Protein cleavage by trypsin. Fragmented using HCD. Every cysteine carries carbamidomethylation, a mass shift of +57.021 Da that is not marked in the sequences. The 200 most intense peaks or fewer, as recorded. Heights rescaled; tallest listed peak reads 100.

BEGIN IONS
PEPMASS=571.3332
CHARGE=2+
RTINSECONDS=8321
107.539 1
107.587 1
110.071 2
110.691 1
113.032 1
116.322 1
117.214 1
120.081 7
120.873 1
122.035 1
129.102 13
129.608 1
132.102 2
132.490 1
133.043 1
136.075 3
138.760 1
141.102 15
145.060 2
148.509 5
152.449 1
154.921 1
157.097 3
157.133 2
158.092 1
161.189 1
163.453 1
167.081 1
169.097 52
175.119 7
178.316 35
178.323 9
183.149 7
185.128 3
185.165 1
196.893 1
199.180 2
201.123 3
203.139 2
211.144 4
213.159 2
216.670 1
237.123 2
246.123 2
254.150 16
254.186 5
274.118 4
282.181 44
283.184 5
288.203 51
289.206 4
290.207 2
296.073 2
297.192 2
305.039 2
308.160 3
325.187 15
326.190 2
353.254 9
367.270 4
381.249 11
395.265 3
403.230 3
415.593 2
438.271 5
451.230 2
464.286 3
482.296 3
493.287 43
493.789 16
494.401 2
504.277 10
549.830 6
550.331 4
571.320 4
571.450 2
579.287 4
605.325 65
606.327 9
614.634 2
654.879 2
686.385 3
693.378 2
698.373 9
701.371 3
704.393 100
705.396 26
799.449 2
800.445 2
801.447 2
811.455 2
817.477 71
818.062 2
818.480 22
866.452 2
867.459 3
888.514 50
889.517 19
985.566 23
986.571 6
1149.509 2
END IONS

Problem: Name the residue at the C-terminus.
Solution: Arginine [R].

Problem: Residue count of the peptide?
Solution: Length: 10 residues.

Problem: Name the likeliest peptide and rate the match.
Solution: (carb)-LPAIVTTDLR
Estimated confidence: probable, 85%
Not ruled out: none close

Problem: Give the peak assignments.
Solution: 175.119 [y1], 288.203 [y2], 403.230 [y3], 504.277 [y4], 605.325 [y5], 704.393 [y6], 817.477 [y7], 888.514 [y8], 985.566 [y9], 493.287 [y9++], 157.097 [b1], 254.150 [b2], 325.187 [b3], 438.271 [b4], 158.092 [y1-NH3], 686.385 [y6-H2O], 800.445 [y7-NH3], 129.102 [a1], 297.192 [a3], 141.102 [PA-CO internal], 157.133 [AI-CO internal], 169.097 [PA internal], 185.128 [AI internal], 185.165 [IV-CO internal], 201.123 [VT internal], 213.159 [IV internal], 282.181 [PAI internal], 381.249 [PAIV internal], 482.296 [PAIVT internal], 283.184 [PAI internal iso1], 289.206 [y2 iso1], 290.207 [y2 iso2], 326.190 [b3 iso1], 493.789 [y9++ iso1], 606.327 [y5 iso1], 705.396 [y6 iso1], 801.447 [y7-NH3 iso1], 818.480 [y7 iso1], 889.517 [y8 iso1], 986.571 [y9 iso1]

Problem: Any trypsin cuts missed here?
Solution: No, none.

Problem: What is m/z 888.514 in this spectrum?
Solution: m/z 888.514 is assigned as y8, that is, the last 8 residues (AIVTTDLR), charge 1+.

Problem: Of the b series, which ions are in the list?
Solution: b1, b2, b3 and b4.

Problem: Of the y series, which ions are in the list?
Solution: y1, y2, y3, y4, y5, y6, y7, y8 and y9.